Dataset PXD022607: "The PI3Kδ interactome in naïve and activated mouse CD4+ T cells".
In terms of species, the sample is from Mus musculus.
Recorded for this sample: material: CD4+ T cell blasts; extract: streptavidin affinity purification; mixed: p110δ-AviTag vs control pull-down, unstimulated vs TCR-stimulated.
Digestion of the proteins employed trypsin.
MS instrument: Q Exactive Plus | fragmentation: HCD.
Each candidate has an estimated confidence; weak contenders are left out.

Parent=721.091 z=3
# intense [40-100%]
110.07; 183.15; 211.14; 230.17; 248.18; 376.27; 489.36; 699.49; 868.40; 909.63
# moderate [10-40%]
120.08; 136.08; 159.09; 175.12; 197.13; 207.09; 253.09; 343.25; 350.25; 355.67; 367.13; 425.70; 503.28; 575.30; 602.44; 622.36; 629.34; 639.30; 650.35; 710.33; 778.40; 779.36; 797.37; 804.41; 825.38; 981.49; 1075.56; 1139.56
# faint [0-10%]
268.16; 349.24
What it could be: {"[TMT6plex]-FM[Oxidation]DASALTGIPLPLIK[TMT6plex]": "very strong"}
Modified residues: a TMT 6/10/11-plex tag on the N-terminus, oxidation on M2 and a TMT 6/10/11-plex tag on K16
Molecular formula: C95[13C]8H171N19[15N]2O26S
Intensity explained: 71%
Cleavages seen: 11 of 15
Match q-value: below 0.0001
From protein: Cyclin-dependent kinase 2 (Cdk2, P97377)
Location: 90-105
Species: Mus musculus
Neutral mass: 2160.251 Da
Peak assignments: [(376.27, "y1"), (489.36, "y2"), (602.44, "y3"), (699.49, "y4"), (350.25, "y4++"), (909.63, "y6"), (639.30, "b3"), (710.33, "b4"), (797.37, "b5"), (868.40, "b6"), (981.49, "b7"), (1139.56, "b9"), (575.30, "b3-CH4SO"), (779.36, "b5-H2O"), (804.41, "b6-CH4SO"), (1075.56, "b9-CH4SO"), (349.24, "a1"), (183.15, "int. IP-CO"), (211.14, "int. IP"), (268.16, "int. GIP"), (120.08, "imm. F"), (230.17, "cleaved tag")]